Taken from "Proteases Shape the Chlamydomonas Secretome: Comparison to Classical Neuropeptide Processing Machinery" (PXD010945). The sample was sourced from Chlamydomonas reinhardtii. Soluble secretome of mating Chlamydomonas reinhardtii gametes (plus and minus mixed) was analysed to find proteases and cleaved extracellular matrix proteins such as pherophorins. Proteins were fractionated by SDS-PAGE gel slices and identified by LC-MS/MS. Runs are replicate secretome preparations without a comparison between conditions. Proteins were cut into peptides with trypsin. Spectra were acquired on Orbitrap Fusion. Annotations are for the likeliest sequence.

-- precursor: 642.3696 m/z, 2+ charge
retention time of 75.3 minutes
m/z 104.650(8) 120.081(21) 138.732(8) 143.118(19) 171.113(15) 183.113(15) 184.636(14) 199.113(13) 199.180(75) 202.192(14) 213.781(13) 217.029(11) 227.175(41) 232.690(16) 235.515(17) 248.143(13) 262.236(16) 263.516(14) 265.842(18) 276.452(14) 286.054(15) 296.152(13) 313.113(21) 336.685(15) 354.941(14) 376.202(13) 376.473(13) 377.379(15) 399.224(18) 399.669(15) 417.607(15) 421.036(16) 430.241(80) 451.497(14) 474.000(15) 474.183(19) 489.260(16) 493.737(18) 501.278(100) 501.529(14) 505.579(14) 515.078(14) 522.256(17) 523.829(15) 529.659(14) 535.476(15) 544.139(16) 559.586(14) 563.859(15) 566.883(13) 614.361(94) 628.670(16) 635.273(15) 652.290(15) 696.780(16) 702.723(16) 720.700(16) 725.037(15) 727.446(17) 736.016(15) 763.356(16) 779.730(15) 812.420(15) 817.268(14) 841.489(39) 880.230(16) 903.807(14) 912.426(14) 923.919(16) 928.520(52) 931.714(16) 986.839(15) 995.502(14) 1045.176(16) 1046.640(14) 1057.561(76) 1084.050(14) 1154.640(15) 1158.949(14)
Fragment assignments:
m/z 430.241: y4
m/z 501.278: y5
m/z 614.361: y6
m/z 727.446: y7
m/z 841.489: y8
m/z 928.520: y9
m/z 1057.561: y10
m/z 227.175: b2
m/z 199.180: a2
Best candidate: ILESNLLAPGTR
Certainty: 0.99
PTMs: none | Formula: C56H98N16O18 | Theoretical neutral mass: 1282.7245 Da | Explained intensity: 35% | Bond coverage: 7 of 11 | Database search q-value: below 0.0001 | Protein: SEC7 domain-containing protein (CHLRE_07g334100v5, A0A2K3DK25) | Location: 102-113 | Measured neutral mass: 1282.725 Da | Stretches of unproven order: P9-R12